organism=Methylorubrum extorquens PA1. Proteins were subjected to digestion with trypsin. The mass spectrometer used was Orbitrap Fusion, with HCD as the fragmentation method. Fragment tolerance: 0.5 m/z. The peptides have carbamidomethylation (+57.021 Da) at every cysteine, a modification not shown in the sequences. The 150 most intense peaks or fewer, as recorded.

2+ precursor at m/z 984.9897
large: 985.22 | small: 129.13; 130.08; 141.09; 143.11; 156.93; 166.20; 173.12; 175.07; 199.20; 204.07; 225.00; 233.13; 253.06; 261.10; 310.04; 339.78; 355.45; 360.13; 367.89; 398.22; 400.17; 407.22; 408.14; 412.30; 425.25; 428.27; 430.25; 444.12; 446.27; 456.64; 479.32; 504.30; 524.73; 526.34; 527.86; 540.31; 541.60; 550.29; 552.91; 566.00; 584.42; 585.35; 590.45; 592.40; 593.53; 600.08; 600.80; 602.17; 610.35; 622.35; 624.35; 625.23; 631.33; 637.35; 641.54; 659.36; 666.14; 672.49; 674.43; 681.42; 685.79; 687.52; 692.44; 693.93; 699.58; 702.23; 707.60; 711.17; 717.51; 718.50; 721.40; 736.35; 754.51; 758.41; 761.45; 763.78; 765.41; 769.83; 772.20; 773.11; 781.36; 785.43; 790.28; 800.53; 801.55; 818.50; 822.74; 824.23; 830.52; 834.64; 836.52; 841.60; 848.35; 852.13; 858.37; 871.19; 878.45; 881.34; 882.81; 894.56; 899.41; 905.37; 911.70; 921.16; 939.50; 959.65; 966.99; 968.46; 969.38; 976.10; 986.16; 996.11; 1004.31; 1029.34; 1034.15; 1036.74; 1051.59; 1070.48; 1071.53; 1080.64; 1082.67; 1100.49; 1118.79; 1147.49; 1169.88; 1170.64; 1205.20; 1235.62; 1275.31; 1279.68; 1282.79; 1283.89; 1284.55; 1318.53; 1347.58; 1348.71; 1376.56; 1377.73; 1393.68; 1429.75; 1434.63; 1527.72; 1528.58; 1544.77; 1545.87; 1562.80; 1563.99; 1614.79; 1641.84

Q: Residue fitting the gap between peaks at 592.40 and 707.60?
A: Between the peaks lies a gap of 115.20, matching aspartate (D), for which the residue mass is 115.03.

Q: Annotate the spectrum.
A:
ion	m/z
y(2)	310.04
y(3)	407.22
y(5)	592.40
y(6)	707.60
y(7)	836.52
y(9)	1070.48
y(11)	1282.79
y(12)	1429.75
y(13)	1544.77
y(14)^2+	841.60
b(4)	425.25
b(5)	540.31
b(6)	687.52
b(7)	800.53
b(8)	899.41
b(12)	1377.73
b(13)	1434.63
b(14)	1562.80
y(1)-18	129.13
b(9)-18	968.46
b(15)-18	1641.84
a(2)	173.12
a(6)	659.36
precursor-18^2+	976.10
y(3) 13C	408.14
y(5) 13C	593.53
b(7) 13C	801.55
y(9) 13C	1071.53
y(11) 13C	1283.89
b(14) 13C	1563.99

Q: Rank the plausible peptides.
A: SISHDFLVSFEDGKPYK
Confidence: very strong, 98%
Alternative assignments: nothing close

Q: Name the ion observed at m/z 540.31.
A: m/z 540.31 corresponds to b(5), i.e. the first 5 residues (SISHD), charge 1+.